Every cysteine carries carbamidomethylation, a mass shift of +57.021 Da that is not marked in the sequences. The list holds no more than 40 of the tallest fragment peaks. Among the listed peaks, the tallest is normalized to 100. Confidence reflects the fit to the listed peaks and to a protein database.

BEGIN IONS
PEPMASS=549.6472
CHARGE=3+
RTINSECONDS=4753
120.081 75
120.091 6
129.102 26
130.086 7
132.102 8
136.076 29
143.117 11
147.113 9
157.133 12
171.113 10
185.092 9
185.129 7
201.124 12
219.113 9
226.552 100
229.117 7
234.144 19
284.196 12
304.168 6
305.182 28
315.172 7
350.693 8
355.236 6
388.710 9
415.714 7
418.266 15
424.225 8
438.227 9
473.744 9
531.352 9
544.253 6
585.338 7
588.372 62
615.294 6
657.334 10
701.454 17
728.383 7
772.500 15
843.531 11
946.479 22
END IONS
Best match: DKHYIFAAIGLIASK
ID confidence: 99%
PTMs: none | Formula: C78H123N19O20 | Error: +0.4 ppm | Share of listed intensity explained: 71% | Bond coverage: 11 of 14 | Species: Fervidobacterium pennivorans | Neutral mass: 1645.920 Da | Order not shown by the fragments: D1-Y4
Peak assignments: 147.113 [y1], 234.144 [y2], 305.182 [y3], 418.266 [y4], 531.352 [y5], 588.372 [y6], 701.454 [y7], 772.500 [y8], 843.531 [y9], 544.253 [b4], 657.334 [b5], 438.227 [b7^2], 946.479 [b8], 473.744 [b8^2], 129.102 [y1-18], 130.086 [y1-17], 201.124 [y4-17^2], 143.117 [internal IG-28], 157.133 [internal AI-28], 171.113 [internal IG], 185.129 [internal AI], 219.113 [internal FA], 284.196 [internal IGL], 355.236 [internal AIGL], 424.225 [internal YIF], 120.081 [imm. F], 136.076 [imm. Y]

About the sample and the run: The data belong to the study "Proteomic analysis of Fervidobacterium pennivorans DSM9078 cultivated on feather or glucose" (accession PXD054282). Sample organism: Fervidobacterium pennivorans DSM 9078. Experimental condition: strain: DSM 9078; genome: CP003260. Digestion: trypsin. What were the spectra measured on? Orbitrap Exploris 480.